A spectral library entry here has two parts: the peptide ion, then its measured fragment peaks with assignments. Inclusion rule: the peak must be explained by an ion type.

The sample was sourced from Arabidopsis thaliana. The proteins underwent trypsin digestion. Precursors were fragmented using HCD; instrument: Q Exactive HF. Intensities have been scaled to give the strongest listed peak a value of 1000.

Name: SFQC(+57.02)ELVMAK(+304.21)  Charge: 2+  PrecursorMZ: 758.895
101.072 -> I=539 "immonium Q"
102.056 -> I=53 "immonium E"
120.081 -> I=171 "immonium F"
207.113 -> I=464 "a2"
235.108 -> I=218 "b2"
262.086 -> I=64 "internal C(+57.02)E-CO"
272.070 -> I=242 "internal C(+57.02)E-H2O"
276.134 -> I=137 "internal FQ"
289.096 -> I=144 "internal QC(+57.02)"
290.080 -> I=344 "internal C(+57.02)E"
305.214 -> I=173 "intact tag"
345.156 -> I=75 "b3-H2O"
363.166 -> I=177 "b3"
400.129 -> I=89 "internal QC(+57.02)E-H2O"
403.165 -> I=303 "internal C(+57.02)EL"
418.139 -> I=143 "internal QC(+57.02)E"
451.320 -> I=812 "y1"
522.358 -> I=765 "y2"
523.198 -> I=73 "b4"
652.240 -> I=65 "b5"
653.398 -> I=1000 "y3"
752.466 -> I=485 "y4"
865.551 -> I=173 "y5"
Probability: 99%

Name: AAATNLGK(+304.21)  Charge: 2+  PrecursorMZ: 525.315
115.087 -> I=145 "a2"
143.082 -> I=380 "b2"
145.097 -> I=65 "internal AT-CO"
155.082 -> I=64 "internal AT-H2O"
173.092 -> I=97 "internal AT"
198.088 -> I=50 "internal TN-H2O"
200.139 -> I=82 "internal NL-CO"
214.118 -> I=136 "b3"
216.098 -> I=141 "internal TN"
226.119 -> I=33 "internal AAT-H2O"
228.135 -> I=29 "internal NL"
244.130 -> I=35 "internal AAT"
269.125 -> I=78 "internal ATN-H2O"
287.135 -> I=58 "internal ATN"
297.155 -> I=72 "b4-H2O"
305.214 -> I=114 "intact tag"
315.166 -> I=39 "b4"
400.219 -> I=28 "internal ATNL"
411.197 -> I=28 "b5-H2O"
451.320 -> I=327 "y1"
508.342 -> I=1000 "y2"
621.425 -> I=268 "y3"
718.440 -> I=55 "y4-NH3"
735.468 -> I=109 "y4"
836.522 -> I=29 "y5"
Probability: 99%

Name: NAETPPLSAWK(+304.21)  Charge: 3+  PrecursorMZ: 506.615
102.056 -> I=201 "immonium E"
158.093 -> I=182 "a2"
159.092 -> I=651 "immonium W"
169.061 -> I=49 "b2-NH3"
186.088 -> I=127 "b2"
305.215 -> I=296 "intact tag"
308.197 -> I=102 "internal PPL"
310.690 -> I=190 "y2-NH3^2"
315.130 -> I=52 "b3"
395.229 -> I=78 "internal PPLS"
416.178 -> I=79 "b4"
451.320 -> I=1000 "y1"
466.266 -> I=41 "internal PPLSA"
513.231 -> I=65 "b5"
637.400 -> I=255 "y2"
708.437 -> I=55 "y3"
795.469 -> I=83 "y4"
Probability: 99%